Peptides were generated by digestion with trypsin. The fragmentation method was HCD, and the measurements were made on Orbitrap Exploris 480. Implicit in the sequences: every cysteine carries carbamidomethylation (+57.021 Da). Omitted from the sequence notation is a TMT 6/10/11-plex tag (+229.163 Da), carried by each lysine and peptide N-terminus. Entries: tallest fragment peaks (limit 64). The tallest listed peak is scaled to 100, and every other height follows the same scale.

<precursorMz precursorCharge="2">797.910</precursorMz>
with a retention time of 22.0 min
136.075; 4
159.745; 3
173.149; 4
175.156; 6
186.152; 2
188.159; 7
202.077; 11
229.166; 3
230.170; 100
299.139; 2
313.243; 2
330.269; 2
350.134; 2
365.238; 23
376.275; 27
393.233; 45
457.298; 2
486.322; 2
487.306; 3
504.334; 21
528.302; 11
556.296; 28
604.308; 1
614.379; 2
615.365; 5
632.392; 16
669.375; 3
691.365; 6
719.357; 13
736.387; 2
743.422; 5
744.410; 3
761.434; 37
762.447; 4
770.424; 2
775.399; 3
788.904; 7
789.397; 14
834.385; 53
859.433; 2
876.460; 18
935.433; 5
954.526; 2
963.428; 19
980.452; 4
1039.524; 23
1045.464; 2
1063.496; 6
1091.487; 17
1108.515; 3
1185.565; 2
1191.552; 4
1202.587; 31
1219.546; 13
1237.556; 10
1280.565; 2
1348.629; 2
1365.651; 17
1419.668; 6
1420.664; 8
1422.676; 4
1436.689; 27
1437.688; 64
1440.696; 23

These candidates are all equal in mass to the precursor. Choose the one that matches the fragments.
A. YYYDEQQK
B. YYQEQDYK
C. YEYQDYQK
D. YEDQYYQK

A, sequence YYYDEQQK. Matched b and y ion counts: 14 for A, 6 for B, 6 for C and 6 for D.

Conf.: confident, 99%
Labelled peaks: 230.170 = cleaved tag, 834.385 = b4, 393.233 = b1, 761.434 = y4, 1202.587 = y7, 556.296 = b2, 376.275 = y1, 365.238 = a1, 1039.524 = y6, 504.334 = y2, 963.428 = b5, 876.460 = y5, 1091.487 = b6, 632.392 = y3, 789.397 = parent-NH3++, 1219.546 = b7, 719.357 = b3, 528.302 = a2, 788.904 = parent-H2O++, 691.365 = a3, 1063.496 = a6, 935.433 = a5, 615.365 = y3-NH3, 743.422 = y4-H2O, 136.075 = immonium Y, 1191.552 = a7, 487.306 = y2-NH3, 744.410 = y4-NH3, 859.433 = y5-NH3, 614.379 = y3-H2O, 1185.565 = y7-NH3, 486.322 = y2-H2O